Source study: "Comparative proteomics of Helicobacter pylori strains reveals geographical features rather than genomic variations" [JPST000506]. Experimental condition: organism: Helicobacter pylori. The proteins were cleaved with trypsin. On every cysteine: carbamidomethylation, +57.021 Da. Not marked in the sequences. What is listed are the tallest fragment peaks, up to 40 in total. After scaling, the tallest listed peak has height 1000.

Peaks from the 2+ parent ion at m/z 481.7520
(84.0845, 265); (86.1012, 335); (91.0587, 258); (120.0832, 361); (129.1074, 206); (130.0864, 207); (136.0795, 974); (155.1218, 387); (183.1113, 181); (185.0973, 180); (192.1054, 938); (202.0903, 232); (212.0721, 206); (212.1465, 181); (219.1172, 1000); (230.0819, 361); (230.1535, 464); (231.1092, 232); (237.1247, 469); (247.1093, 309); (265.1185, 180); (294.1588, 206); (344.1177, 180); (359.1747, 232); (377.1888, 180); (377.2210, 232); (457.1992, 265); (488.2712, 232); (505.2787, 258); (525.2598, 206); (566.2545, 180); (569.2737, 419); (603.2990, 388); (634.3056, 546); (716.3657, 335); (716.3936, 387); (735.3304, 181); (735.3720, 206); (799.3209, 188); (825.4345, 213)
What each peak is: {"219.1172": "a(2)", "603.2990": "y(5)", "716.3936": "y(6)", "247.1093": "b(2)", "130.0864": "y(1)-NH3", "183.1113": "b(2)-CH4SO"}
Best candidate: M[Oxidation]VLDNNLK (prob. 90%)
Mods: oxidation on M1 | Calculated mass: 961.4903 Da | Mass error: -0.9 ppm | Explained intensity: 19% | Stretches of unproven order: M1-V2, D4-K8